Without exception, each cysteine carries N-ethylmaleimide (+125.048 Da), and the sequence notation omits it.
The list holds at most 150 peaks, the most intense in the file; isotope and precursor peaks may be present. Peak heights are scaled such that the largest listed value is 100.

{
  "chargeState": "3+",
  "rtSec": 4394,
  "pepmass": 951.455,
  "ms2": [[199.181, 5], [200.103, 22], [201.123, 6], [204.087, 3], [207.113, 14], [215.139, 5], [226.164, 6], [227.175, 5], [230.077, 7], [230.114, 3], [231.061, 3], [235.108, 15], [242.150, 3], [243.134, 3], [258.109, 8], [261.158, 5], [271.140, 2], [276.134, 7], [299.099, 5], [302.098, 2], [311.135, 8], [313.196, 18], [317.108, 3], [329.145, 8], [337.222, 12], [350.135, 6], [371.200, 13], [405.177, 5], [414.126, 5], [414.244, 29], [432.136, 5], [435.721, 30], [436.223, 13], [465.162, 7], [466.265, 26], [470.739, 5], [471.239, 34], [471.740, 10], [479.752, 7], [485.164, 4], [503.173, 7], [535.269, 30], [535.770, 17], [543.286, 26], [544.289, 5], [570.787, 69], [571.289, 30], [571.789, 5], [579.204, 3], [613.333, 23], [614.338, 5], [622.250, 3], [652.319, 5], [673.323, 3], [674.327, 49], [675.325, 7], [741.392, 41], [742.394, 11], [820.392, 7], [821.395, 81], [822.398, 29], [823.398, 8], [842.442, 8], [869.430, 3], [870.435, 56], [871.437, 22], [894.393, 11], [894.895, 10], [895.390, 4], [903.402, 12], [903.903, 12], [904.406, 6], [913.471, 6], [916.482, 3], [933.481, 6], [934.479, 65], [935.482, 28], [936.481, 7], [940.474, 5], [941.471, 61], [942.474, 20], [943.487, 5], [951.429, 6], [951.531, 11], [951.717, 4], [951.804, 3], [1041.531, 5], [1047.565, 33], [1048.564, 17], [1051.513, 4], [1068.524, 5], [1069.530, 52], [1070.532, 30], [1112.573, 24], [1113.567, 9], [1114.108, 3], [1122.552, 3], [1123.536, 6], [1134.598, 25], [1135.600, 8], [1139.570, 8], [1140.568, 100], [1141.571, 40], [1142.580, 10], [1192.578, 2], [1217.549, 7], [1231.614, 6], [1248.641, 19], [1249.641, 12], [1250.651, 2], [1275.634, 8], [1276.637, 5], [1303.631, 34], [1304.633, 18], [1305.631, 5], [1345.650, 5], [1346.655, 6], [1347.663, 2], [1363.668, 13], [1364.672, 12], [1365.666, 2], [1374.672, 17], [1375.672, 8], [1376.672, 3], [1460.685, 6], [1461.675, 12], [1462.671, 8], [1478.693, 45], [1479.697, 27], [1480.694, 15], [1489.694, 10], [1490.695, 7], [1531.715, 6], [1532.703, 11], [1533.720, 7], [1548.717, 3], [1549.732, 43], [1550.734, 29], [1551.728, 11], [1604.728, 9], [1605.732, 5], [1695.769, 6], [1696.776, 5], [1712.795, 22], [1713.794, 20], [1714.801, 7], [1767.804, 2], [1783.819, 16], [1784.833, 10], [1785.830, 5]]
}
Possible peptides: {"R[Label:13C(6)15N(4)]AVEFQEAQAYADDNSLLFMETSAK[Label:13C(6)15N(2)]": 0.99}
Modified residues: a heavy SILAC label on R1 and a heavy SILAC label on K25
Formula: C111[13C]12H188N26[15N]6O43S
Theoretical neutral mass: 2851.3453 Da
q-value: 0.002
Residues whose order the peaks leave open: R1-V3, A24-K25
Identified fragments:
226.164,y2 +AK[Label:13C(6)15N(2)]
313.196,y3 +S
414.244,y4 +T
543.286,y5 +E
674.327,y6 +M
821.395,y7 +F
934.479,y8 +L
1047.565,y9 +L
1134.598,y10 +S
1248.641,y11 +N
1363.668,y12 +D
1478.693,y13 +D
1549.732,y14 +A
1712.795,y15 +Y
1783.819,y16 +A
337.222,b3 +R[Label:13C(6)15N(4)]AV
466.265,b4 +E
613.333,b5 +F
741.392,b6 +Q
371.200,b6^2
870.435,b7 +E
435.721,b7^2
941.471,b8 +A
471.239,b8^2
1069.530,b9 +Q
535.269,b9^2
1140.568,b10 +A
570.787,b10^2
1303.631,b11 +Y
652.319,b11^2
1374.672,b12 +A
1489.694,b13 +D
1604.728,b14 +D
903.402,b16^2 +NS
1231.614,y11-NH3
1345.650,y12-H2O
1460.685,y13-H2O
1461.675,y13-NH3
1531.715,y14-H2O
1532.703,y14-NH3
1695.769,y15-NH3
1051.513,b9-H2O
1122.552,b10-H2O
1123.536,b10-NH3
894.393,b16-H2O^2
842.442,a7
913.471,a8
1041.531,a9
1112.573,a10
1275.634,a11
199.181,int LL-CO
200.103,int AQ
201.123,int SL
207.113,int AY-CO
227.175,int LL
230.077,int DN
230.114,int QE-CO
231.061,int DD
235.108,int AY
258.109,int QE
261.158,int LF
271.140,int AQA
276.134,int FQ
299.099,int DNS-H2O
302.098,int ADD
311.135,int QEA-H2O
317.108,int DNS
329.145,int QEA
350.135,int YAD
405.177,int EFQ
432.136,int DDNS
465.162,int YADD
436.223,b7^2 iso1
471.740,b8^2 iso1
535.770,b9^2 iso1
544.289,y5 iso1
571.289,b10^2 iso1
571.789,b10^2 iso2
614.338,b5 iso1
675.325,y6 iso1
742.394,b6 iso1
822.398,y7 iso1
823.398,y7 iso2
871.437,b7 iso1
894.895,b16-H2O^2 iso1
895.390,b16-H2O^2 iso2
903.903,b16^2 iso1
904.406,b16^2 iso2
935.482,y8 iso1
936.481,y8 iso2
942.474,b8 iso1
1048.564,y9 iso1
1070.532,b9 iso1
1113.567,a10 iso1
1135.600,y10 iso1
1141.571,b10 iso1
1142.580,b10 iso2
1249.641,y11 iso1
1250.651,y11 iso2
1276.637,a11 iso1
1304.633,b11 iso1
1305.631,b11 iso2
1346.655,y12-H2O iso1
1347.663,y12-H2O iso2
1364.672,y12 iso1
1365.666,y12 iso2
1375.672,b12 iso1
1376.672,b12 iso2
1462.671,y13-NH3 iso1
1479.697,y13 iso1
1480.694,y13 iso2
1490.695,b13 iso1
1550.734,y14 iso1
1551.728,y14 iso2
1605.732,b14 iso1
1696.776,y15-NH3 iso1
1713.794,y15 iso1
1714.801,y15 iso2
1784.833,y16 iso1
1785.830,y16 iso2

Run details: For digestion, trypsin was used. Measured on Q Exactive HF (HCD).